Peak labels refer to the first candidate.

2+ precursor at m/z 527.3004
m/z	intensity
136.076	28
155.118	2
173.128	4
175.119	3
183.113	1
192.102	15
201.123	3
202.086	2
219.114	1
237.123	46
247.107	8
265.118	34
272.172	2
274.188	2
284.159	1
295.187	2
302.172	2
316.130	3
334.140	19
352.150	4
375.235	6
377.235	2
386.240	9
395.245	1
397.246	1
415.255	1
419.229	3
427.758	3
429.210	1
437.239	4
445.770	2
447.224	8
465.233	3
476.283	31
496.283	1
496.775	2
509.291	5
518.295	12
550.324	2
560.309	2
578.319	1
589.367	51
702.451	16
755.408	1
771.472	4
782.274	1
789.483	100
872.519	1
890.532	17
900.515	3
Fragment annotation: 175.119 y1 +R, 274.188 y2 +V, 375.235 y3 +T, 476.283 y4 +T, 589.367 y5 +L, 295.187 y5(2+), 702.451 y6 +I, 789.483 y7 +S, 395.245 y7(2+), 890.532 y8 +T, 445.770 y8(2+), 265.118 b2 +YT, 352.150 b3 +S, 465.233 b4 +I, 578.319 b5 +L, 771.472 y7-18, 386.240 y7-18(2+), 872.519 y8-18, 247.107 b2-18, 334.140 b3-18, 447.224 b4-18, 560.309 b5-18, 237.123 a2, 437.239 a4, 550.324 a5, 518.295 precursor-18(2+), 173.128 int. SI-28, 183.113 int. SI-18, 201.123 int. SI, 284.159 int. TSI-18, 302.172 int. TSI, 415.255 int. TSIL, 136.076 immonium Y
Putative IDs:
#1 YTSILTTVR (99%)
PTMs: none | Formula: C47H80N12O15 | Mass error: -0.3 ppm | Intensity explained: 90% | Precursor neutral mass: 1052.586 Da

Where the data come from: The sample: run type: standard. Fragmentation by HCD. Source: synthetic peptides.